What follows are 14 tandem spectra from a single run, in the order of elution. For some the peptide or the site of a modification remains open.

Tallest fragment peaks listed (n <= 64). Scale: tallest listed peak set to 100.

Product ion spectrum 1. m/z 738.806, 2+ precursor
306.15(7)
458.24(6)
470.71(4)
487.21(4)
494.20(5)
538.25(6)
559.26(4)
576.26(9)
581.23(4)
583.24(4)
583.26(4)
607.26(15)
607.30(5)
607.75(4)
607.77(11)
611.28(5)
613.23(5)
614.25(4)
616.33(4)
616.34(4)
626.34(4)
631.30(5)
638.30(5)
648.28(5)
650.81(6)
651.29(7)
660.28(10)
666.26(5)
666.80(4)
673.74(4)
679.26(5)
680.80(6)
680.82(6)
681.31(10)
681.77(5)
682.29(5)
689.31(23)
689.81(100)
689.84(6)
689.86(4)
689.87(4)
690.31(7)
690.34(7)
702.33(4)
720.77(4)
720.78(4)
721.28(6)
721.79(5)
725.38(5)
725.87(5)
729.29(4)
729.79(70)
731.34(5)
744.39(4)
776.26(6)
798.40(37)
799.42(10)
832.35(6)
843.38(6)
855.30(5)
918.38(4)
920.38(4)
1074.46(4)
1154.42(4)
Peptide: S(+79.97)ASSEHPPGPSESK
P(correct): 65%
Lower-ranked matches: SAS(+79.97)SEHPPGPSESK, probability 15%; SASS(+79.97)EHPPGPSESK, probability 10%
The fragments leave the site open.
Peak identities under the best match: [(798.40, "y8"), (576.26, "y11++ +SEH"), (776.26, "b7"), (611.28, "y12-NH3++"), (581.23, "b6-H3PO4"), (855.30, "b8-H2O"), (832.35, "b9-H3PO4"), (613.23, "b12-H2O++"), (689.81, "p-H3PO4++"), (729.79, "p-H2O++")]

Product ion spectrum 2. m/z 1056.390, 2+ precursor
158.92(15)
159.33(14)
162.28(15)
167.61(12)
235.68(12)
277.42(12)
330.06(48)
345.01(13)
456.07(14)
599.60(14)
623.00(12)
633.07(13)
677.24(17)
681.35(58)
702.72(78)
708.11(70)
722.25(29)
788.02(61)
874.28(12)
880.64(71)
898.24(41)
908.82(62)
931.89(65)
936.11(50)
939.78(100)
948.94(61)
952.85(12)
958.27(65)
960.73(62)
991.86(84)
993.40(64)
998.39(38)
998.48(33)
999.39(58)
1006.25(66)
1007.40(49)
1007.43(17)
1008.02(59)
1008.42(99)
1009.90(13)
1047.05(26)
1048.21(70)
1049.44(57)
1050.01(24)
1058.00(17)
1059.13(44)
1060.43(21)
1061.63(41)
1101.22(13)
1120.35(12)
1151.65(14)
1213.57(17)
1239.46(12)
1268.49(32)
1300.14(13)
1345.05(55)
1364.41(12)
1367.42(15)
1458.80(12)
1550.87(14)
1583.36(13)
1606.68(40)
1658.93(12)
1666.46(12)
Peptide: RGGHSSVSTES(+79.97)ESSS(+79.97)FHSS
P(correct): 10%
Lower-ranked matches: RGGHSSVSTESESS(+79.97)S(+79.97)FHSS, probability 5%; RGGHSSVSTESES(+79.97)SS(+79.97)FHSS, probability 5%; RGGHSSVSTESESSS(+79.97)FHS(+79.97)S, probability 5%
The fragments leave the site open.
Peak identities under the best match: [(681.35, "b7"), (998.48, "b10 +STE"), (1007.40, "p-H3PO4++")]

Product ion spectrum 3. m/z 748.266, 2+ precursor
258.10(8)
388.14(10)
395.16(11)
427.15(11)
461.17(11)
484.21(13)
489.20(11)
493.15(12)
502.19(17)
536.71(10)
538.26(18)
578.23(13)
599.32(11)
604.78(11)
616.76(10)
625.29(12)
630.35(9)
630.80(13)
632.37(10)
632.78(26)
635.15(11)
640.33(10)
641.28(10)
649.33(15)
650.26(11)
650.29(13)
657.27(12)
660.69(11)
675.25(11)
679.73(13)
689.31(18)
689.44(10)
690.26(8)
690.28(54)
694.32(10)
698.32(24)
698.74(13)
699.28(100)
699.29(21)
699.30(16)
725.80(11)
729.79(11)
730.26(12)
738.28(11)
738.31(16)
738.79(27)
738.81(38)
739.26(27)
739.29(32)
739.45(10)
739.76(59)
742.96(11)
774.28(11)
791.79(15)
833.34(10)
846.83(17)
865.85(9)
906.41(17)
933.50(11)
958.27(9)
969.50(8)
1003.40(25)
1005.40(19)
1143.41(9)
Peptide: HS(+79.97)STPNS(+79.97)SEFSR
P(correct): 35%
Lower-ranked matches: HSST(+79.97)PNS(+79.97)SEFSR, probability 25%; HSS(+79.97)TPNS(+79.97)SEFSR, probability 20%
The fragments leave the site open.
Peak identities under the best match: [(538.26, "y4"), (625.29, "y5 +S"), (1003.40, "y8 +PNS(+79.97)"), (502.19, "y8++"), (679.73, "y11++ +S(+79.97)ST"), (493.15, "b4"), (958.27, "b8"), (694.32, "y6-H3PO4"), (774.28, "y6-H2O"), (388.14, "y6-NH3++"), (395.16, "b4-H3PO4"), (699.28, "p-H3PO4++"), (739.26, "p-H2O++"), (739.76, "p-NH3++")]

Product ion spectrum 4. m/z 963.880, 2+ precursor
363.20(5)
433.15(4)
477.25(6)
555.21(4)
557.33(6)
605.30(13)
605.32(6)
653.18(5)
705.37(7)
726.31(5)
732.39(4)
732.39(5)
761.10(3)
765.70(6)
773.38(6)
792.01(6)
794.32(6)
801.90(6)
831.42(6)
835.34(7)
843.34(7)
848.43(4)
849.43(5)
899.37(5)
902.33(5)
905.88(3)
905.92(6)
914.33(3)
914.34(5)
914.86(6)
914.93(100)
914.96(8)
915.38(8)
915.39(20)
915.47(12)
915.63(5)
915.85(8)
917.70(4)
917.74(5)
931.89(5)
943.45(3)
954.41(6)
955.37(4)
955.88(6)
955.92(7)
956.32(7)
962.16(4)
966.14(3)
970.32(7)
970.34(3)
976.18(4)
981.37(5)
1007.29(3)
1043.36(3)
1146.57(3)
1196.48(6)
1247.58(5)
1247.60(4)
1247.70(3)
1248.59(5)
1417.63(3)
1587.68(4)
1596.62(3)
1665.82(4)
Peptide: M(+15.99)SDYS(+79.97)PNSTGSVQNTSR
P(correct): 70%
Lower-ranked matches: M(+15.99)S(+79.97)DYSPNSTGSVQNTSR, probability 5%; M(+15.99)SDY(+79.97)SPNSTGSVQNTSR, probability 5%
The fragments leave the site open.
Peak identities under the best match: [(363.20, "y3 +TSR"), (605.30, "y5 +QN"), (848.43, "y8 +GSV"), (1247.60, "y12"), (773.38, "y7-H2O"), (981.37, "b9-H3PO4"), (931.89, "p-CH4SO++"), (955.37, "p-NH3++")]

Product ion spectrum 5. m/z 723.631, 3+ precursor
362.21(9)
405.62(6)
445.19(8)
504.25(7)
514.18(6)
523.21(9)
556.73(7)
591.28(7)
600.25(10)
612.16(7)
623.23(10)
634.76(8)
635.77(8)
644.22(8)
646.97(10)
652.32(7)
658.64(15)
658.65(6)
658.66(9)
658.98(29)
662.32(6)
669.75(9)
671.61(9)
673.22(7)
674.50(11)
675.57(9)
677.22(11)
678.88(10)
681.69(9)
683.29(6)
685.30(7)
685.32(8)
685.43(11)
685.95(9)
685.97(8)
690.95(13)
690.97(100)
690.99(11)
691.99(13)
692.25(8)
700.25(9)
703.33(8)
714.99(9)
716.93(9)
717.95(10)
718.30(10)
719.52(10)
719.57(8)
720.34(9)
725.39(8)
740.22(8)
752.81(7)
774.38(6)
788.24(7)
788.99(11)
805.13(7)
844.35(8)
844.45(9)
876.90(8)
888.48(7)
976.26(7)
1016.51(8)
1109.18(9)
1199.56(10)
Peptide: TGS(+79.97)RPSS(+79.97)HGGGGPAAAEEEVR
P(correct): 30%
Lower-ranked matches: T(+79.97)GSRPSS(+79.97)HGGGGPAAAEEEVR, probability 20%; TGSRPS(+79.97)S(+79.97)HGGGGPAAAEEEVR, probability 20%; TGS(+79.97)RPS(+79.97)SHGGGGPAAAEEEVR, probability 5%
The fragments leave the site open.
Peak identities under the best match: [(1199.56, "y13"), (844.35, "y17++"), (514.18, "b9++"), (591.28, "y13-H2O++"), (703.33, "y15-H3PO4++"), (634.76, "b14-H3PO4++"), (690.97, "p-H3PO4+++"), (717.95, "p-NH3+++")]

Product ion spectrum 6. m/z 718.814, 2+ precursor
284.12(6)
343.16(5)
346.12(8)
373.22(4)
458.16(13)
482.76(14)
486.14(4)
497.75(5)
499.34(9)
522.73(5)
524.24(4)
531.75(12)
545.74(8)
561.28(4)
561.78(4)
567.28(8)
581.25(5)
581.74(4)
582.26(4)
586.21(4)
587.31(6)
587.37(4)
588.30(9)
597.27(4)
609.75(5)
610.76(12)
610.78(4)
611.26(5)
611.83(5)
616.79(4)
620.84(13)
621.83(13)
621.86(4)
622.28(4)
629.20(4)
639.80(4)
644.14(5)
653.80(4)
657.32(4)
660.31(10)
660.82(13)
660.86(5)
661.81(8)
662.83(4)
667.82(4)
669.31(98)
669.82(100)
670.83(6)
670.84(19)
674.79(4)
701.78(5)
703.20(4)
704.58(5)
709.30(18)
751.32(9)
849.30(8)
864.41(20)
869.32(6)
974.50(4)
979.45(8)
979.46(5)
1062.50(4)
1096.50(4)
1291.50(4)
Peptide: YIT(+79.97)PESS(+79.97)PVRK
P(correct): 65%
Lower-ranked matches: YIT(+79.97)PES(+79.97)SPVRK, probability 15%
The fragments leave the site open.
Peak identities under the best match: [(499.34, "y4"), (979.46, "y8"), (458.16, "b3 +YIT(+79.97)"), (864.41, "y7-H2O"), (1062.50, "y9-H3PO4"), (531.75, "y9-H3PO4++"), (588.30, "y10-H3PO4++"), (669.82, "p-H3PO4++")]

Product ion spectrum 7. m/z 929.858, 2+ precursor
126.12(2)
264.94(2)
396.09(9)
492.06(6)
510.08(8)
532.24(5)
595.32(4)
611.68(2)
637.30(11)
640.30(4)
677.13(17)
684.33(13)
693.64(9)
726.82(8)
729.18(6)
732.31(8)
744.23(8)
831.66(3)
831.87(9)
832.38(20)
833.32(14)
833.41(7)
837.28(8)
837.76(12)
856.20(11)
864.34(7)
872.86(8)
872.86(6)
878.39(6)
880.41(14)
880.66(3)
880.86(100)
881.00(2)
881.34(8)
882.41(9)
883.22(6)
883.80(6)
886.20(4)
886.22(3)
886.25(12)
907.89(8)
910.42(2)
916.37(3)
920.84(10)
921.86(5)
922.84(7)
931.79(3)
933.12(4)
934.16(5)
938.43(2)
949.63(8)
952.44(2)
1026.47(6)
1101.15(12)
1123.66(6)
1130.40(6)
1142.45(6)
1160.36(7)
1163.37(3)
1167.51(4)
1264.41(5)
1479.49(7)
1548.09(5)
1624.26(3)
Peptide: GNGS(+79.97)GGSRENSTVDFS(+79.97)K
P(correct): 30%
Lower-ranked matches: GNGS(+79.97)GGS(+79.97)RENSTVDFSK, probability 20%; GNGS(+79.97)GGSRENS(+79.97)TVDFSK, probability 5%
The fragments leave the site open.
Peak identities under the best match: [(732.31, "y13++"), (396.09, "b4"), (880.86, "p-H3PO4++"), (920.84, "p-H2O++")]

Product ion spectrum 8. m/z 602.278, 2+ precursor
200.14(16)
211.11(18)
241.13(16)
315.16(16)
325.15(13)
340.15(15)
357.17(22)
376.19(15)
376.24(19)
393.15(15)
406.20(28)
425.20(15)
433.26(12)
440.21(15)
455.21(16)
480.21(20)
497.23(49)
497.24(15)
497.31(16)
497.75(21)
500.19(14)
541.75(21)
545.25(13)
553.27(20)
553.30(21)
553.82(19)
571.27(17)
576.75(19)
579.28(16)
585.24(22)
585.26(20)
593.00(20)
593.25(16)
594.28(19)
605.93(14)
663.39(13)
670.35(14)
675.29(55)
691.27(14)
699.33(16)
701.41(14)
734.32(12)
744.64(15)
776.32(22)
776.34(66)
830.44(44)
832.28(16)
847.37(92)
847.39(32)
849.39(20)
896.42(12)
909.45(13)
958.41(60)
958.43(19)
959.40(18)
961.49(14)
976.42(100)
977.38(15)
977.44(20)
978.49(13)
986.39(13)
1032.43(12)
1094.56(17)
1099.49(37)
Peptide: NLEATY(+79.97)GTVR
P(correct): 98%
Share of listed intensity explained: 33%
Peak identities: [(675.29, "y5"), (776.34, "y6 +T"), (847.37, "y7 +A"), (976.42, "y8 +E"), (545.25, "y9++ +L"), (357.17, "b3 +NLE"), (958.41, "y8-H2O"), (959.40, "y8-NH3"), (211.11, "b2-NH3"), (340.15, "b3-NH3"), (200.14, "a2")]

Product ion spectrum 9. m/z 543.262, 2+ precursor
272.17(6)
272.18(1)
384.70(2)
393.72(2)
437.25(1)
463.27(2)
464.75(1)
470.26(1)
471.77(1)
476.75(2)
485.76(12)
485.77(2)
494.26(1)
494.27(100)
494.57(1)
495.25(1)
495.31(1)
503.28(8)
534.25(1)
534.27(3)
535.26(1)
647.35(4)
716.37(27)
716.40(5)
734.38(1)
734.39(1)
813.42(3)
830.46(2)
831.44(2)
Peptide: RDVYLS(+79.97)PR
P(correct): 99%
Share of listed intensity explained: 77% | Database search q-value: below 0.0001
Peak identities: [(272.17, "y2 +PR"), (534.27, "b4"), (647.35, "b5 +L"), (716.40, "y6-H3PO4"), (831.44, "y7-H3PO4"), (716.37, "b6-H3PO4"), (813.42, "b7-H3PO4"), (494.27, "p-H3PO4++"), (534.25, "p-H2O++")]

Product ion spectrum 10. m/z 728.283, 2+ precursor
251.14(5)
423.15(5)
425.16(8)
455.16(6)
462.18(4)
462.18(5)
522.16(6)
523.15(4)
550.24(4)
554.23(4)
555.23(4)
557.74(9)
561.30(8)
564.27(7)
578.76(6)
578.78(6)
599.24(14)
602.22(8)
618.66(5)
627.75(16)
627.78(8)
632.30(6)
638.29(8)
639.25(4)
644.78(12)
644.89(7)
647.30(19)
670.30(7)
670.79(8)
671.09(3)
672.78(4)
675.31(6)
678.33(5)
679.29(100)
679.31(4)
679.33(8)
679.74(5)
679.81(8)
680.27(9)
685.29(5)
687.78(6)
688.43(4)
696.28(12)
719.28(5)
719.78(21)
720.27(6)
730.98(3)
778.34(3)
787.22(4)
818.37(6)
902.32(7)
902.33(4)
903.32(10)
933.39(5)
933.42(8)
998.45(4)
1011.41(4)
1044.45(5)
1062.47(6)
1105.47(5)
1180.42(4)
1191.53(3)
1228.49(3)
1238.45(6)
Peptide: S(+79.97)PEEHLEEM(+15.99)MK
P(correct): 55%
Lower-ranked matches: S(+79.97)PEEHLEEMM(+15.99)K, probability 45%
The fragments leave the site open.
Peak identities under the best match: [(554.23, "y4"), (933.42, "y7 +HLE"), (1062.47, "y8 +E"), (644.78, "y10++ +PE"), (523.15, "b4"), (902.33, "b7 +HLE"), (778.34, "y6-H2O"), (1044.45, "y8-H2O"), (425.16, "b4-H3PO4"), (675.31, "b6-H3PO4"), (933.39, "b8-H3PO4"), (679.29, "p-H3PO4++"), (696.28, "p-CH4SO++"), (719.28, "p-H2O++"), (719.78, "p-NH3++")]

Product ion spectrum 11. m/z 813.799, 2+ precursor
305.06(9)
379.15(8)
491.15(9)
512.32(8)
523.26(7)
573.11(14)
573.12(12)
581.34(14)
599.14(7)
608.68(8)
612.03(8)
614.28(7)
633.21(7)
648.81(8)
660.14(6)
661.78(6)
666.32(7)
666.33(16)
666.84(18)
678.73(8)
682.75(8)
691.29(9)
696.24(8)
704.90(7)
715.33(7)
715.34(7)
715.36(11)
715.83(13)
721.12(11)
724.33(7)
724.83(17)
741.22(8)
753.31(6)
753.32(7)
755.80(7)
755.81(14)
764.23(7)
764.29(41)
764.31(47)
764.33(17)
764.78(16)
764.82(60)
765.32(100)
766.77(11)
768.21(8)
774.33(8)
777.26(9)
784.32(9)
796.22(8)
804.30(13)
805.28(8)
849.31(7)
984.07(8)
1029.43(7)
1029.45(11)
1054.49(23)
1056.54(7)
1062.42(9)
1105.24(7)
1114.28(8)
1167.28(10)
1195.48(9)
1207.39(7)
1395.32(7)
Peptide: HS(+79.97)TS(+79.97)PASSEYSWK
P(correct): 70%
Lower-ranked matches: HS(+79.97)T(+79.97)SPASSEYSWK, probability 10%; HST(+79.97)S(+79.97)PASSEYSWK, probability 5%
The fragments leave the site open.
Peak identities under the best match: [(1054.49, "y9"), (661.78, "y11++ +TS(+79.97)"), (305.06, "b2 +HS(+79.97)"), (573.11, "b4 +TS(+79.97)"), (1207.39, "b10"), (764.82, "p-H3PO4++"), (805.28, "p-NH3++"), (765.32, "p-H3PO4++ iso1")]

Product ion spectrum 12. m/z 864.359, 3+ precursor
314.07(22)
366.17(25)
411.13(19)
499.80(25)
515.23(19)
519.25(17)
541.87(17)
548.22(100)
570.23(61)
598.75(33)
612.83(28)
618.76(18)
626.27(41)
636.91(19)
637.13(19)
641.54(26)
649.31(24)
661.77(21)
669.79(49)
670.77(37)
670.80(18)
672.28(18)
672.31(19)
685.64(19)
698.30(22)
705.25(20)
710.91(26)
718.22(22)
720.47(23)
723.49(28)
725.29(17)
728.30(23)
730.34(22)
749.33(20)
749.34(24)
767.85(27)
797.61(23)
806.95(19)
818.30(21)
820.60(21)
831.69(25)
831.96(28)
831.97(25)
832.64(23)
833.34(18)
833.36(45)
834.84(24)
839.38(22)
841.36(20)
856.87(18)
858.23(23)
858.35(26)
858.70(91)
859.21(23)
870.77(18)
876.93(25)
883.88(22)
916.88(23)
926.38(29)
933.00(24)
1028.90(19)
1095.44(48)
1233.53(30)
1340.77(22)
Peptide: S(+79.97)RSLSNSNPDISGTPTS(+79.97)PDDEVR
P(correct): 35%
Lower-ranked matches: SRSLS(+79.97)NSNPDISGTPTS(+79.97)PDDEVR, probability 20%; SRS(+79.97)LSNSNPDISGTPTS(+79.97)PDDEVR, probability 20%; SRSLSNS(+79.97)NPDISGTPTS(+79.97)PDDEVR, probability 10%
The fragments leave the site open.
Peak identities under the best match: [(730.34, "y6"), (1095.44, "y9 +PTS(+79.97)"), (548.22, "y9++"), (598.75, "y10++ +T"), (670.77, "y12++ +SG"), (833.36, "y15++ +PDI"), (725.29, "b6"), (926.38, "b8 +SN"), (626.27, "b11++ +PDI"), (669.79, "b12++ +S"), (698.30, "b13++ +G"), (661.77, "y12-H2O++"), (1233.53, "b11-H2O"), (649.31, "b13-H3PO4++"), (839.38, "b16-NH3++"), (1028.90, "b19-NH3++"), (831.69, "p-H3PO4+++"), (858.35, "p-H2O+++"), (858.70, "p-NH3+++")]

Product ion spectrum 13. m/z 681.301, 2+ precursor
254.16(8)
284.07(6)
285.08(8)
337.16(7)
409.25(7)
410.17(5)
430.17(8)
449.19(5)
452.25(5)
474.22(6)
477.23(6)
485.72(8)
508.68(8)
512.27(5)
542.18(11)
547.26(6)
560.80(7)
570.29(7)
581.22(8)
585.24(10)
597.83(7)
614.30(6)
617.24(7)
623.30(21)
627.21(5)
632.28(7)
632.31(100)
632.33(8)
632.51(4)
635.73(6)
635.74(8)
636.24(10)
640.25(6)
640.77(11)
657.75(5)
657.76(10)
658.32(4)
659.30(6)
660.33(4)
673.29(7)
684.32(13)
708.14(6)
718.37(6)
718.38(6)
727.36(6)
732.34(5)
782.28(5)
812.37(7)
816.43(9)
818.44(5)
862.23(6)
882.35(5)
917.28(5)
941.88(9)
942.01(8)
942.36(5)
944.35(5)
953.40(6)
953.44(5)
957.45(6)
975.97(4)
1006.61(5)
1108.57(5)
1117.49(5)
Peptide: S(+79.97)GSSFVHQASFK
P(correct): 55%
Lower-ranked matches: SGS(+79.97)SFVHQASFK, probability 20%; SGSS(+79.97)FVHQASFK, probability 20%
The fragments leave the site open.
Peak identities under the best match: [(452.25, "y4"), (816.43, "y7 +VHQ"), (782.28, "b7"), (547.26, "b6-H3PO4"), (627.21, "b6-H2O"), (684.32, "b7-H3PO4"), (812.37, "b8-H3PO4"), (485.72, "b10-H3PO4++"), (1117.49, "b11-H3PO4"), (632.31, "p-H3PO4++"), (337.16, "internal-HQA"), (512.27, "internal-FVHQ")]

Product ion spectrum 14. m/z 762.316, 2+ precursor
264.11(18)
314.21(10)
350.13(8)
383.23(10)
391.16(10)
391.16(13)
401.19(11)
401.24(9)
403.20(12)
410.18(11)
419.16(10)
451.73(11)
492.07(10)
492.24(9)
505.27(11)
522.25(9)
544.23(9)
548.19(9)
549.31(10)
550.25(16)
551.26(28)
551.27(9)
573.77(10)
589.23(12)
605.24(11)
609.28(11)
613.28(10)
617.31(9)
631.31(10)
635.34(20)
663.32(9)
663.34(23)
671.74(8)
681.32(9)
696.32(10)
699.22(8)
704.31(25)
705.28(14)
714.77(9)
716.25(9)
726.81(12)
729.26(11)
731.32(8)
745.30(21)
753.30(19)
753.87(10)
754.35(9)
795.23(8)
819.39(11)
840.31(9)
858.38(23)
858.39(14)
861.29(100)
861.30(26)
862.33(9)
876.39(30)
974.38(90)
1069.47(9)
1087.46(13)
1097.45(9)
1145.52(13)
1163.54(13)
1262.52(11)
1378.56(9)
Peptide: FDSSLLSS(+79.97)DDETK
P(correct): 45%
Lower-ranked matches: FDSSLLSSDDET(+79.97)K, probability 40%; FDSSLLS(+79.97)SDDETK, probability 10%
The fragments leave the site open.
Peak identities under the best match: [(861.29, "y7"), (974.38, "y8 +L"), (1087.46, "y9 +L"), (544.23, "y9++"), (350.13, "b3 +FDS"), (550.25, "b5 +SL"), (663.34, "b6 +L"), (876.39, "y8-H3PO4"), (1163.54, "y11-H3PO4"), (419.16, "b4-H2O"), (819.39, "b8-H3PO4"), (635.34, "a6"), (753.30, "p-H2O++"), (314.21, "internal-SLL"), (401.24, "internal-SSLL")]

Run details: The origin of the sample is Homo sapiens. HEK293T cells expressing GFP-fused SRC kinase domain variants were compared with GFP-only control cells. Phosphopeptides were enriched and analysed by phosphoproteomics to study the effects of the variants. Digestion: trypsin.